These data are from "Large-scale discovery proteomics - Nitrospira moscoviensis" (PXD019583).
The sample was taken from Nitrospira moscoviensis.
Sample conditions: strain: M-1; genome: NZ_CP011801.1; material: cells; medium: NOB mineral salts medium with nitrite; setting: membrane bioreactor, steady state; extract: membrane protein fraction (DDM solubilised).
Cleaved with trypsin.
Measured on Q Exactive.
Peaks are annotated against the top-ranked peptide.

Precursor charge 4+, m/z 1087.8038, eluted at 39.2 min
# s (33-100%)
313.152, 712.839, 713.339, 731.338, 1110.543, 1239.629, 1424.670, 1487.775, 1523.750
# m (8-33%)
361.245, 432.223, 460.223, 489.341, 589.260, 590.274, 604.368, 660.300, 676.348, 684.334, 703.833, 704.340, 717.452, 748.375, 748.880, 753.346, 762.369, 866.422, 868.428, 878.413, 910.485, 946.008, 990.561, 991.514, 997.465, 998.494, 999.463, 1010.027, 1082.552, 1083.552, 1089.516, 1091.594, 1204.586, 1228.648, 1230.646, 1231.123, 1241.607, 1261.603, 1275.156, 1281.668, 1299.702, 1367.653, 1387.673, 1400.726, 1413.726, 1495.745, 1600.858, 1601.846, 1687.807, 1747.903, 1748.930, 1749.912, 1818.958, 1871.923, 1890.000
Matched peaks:
y3: 361.245
y4: 489.341
y5: 604.368
y6: 717.452
y9: 990.561
y10: 1091.594
y11: 1228.648
y12: 1299.702
y13: 1400.726
y14: 1487.775
y15: 1600.858
y16: 1747.903
y17: 1818.958
y18: 1890.000
y19 2+: 1010.027
y20 2+: 1083.552
y23 2+: 1239.629
y24 2+: 1275.156
b6: 753.346
b7: 866.422
b8: 997.465
b9: 1110.543
b11: 1367.653
b11 2+: 684.334
b12: 1424.670
b12 2+: 712.839
b13: 1523.750
b13 2+: 762.369
y12-H2O: 1281.668
y23-H2O 2+: 1230.646
y23-NH3 2+: 1231.123
b12-H2O 2+: 703.833
a9: 1082.552
a13: 1495.745
internal-PSQ: 313.152
internal-PSQF: 460.223
internal-PSQFE: 589.260
internal-PSQFEA: 660.300
b12-H2O 2+ iso1: 704.340
b12 2+ iso1: 713.339
Possible sequences:
1. YGTFFHLMLEQGVYLAPSQFEAAFLSTAHTSADIDKTIK (prob. 0.99)
Modifications: none | Chemical formula: C201H299N47O59S | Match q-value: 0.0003 | Source protein: Glutamate-1-semialdehyde 2,1-aminomutase (hemL, A0A0K2GJ57) | Taxon: Nitrospira moscoviensis | Observed mass: 4347.186 Da | Residues whose order the peaks leave open: Y1-H6, E10-Q11, Y14-L15, P17-Q19, S31-D33, T37-K39